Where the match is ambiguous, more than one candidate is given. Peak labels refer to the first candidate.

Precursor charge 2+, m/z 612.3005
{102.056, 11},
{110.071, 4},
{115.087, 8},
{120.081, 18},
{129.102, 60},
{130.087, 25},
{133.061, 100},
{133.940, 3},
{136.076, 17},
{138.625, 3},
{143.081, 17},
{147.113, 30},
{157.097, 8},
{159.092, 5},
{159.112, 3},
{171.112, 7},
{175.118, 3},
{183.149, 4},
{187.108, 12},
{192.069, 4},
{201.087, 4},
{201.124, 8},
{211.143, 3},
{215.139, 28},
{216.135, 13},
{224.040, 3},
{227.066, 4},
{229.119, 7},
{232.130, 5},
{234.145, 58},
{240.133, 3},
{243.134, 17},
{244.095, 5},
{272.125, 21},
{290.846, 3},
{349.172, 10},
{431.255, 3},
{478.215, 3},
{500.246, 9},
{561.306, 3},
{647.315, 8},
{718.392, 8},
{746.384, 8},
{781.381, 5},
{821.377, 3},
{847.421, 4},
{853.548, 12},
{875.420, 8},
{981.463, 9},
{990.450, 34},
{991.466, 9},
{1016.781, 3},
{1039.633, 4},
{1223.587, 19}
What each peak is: Imm-E 102.056, Imm-F 120.081, y1-H2O 129.102, y1-NH3 130.087, y1 147.113, y2-H2O 216.135, y2 234.145, y3 349.172, y4 478.215, b4 500.246, b5 647.315, a6 718.392, b6 746.384, b7 875.420, b8 990.450, precursor 1223.587
Leading candidate: RDVEFVEDSK
Estimated confidence: secure, 99%
Modified residues: none | Precursor error: +2.8 ppm | Intensity explained: 47% | Cleavages seen: 6 of 9 | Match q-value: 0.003 | Observed mass: 1222.586 Da | Cleavage: one end was not made by the enzyme

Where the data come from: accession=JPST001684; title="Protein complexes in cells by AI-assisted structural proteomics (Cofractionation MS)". Source species: Bacillus subtilis subsp. subtilis str. 168. The sample: strain: 168. Proteins were digested with trypsin. Tandem mass spectra were obtained on Q Exactive.